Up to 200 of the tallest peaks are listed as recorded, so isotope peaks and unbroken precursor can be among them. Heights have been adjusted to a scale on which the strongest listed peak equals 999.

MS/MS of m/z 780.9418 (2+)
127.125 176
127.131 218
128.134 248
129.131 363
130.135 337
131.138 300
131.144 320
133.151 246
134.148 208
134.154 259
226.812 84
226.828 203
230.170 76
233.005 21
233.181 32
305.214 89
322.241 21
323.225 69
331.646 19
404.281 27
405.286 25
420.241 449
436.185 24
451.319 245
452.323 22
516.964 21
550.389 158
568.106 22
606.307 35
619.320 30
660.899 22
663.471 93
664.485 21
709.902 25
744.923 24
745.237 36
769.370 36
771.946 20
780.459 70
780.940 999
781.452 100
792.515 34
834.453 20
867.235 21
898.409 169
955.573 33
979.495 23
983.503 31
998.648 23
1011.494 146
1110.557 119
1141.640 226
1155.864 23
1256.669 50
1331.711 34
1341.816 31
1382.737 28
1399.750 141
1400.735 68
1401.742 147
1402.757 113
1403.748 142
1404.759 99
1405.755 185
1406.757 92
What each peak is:
y1 +K(tmtpro): 451.319
y2 +V: 550.389
y3 +I: 663.471
y4 +E: 792.515
y5 +Y: 955.573
y7 +GE: 1141.640
b1 +(tmtpro)-N(deam): 420.241
b3 +GE: 606.307
b4 +Y: 769.370
b5 +E: 898.409
b6 +I: 1011.494
b7 +V: 1110.557
a6: 983.503
p++: 780.940
intact tag: 305.214
reporter ion: 127.125
reporter ion: 127.131
reporter ion: 128.134
reporter ion: 129.131
reporter ion: 130.135
reporter ion: 131.138
reporter ion: 131.144
reporter ion: 133.151
reporter ion: 134.148
reporter ion: 134.154
y1 isotope: 452.323
ID: (tmtpro)-N(deam)GEYEIVK(tmtpro)
Reliability: 99%
Monoisotopic mass: 1559.8692 Da
Matched intensity: 71%
Cleavages seen: 6 of 7
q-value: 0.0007
Protein: Malate dehydrogenase (mdh, P61973)
Residues: 298-305
Taxon: Bdellovibrio bacteriovorus
Stretches of unproven order: G2-E3

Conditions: The digesting enzyme was trypsin. The experiment used Orbitrap Fusion Lumos as its mass spectrometer.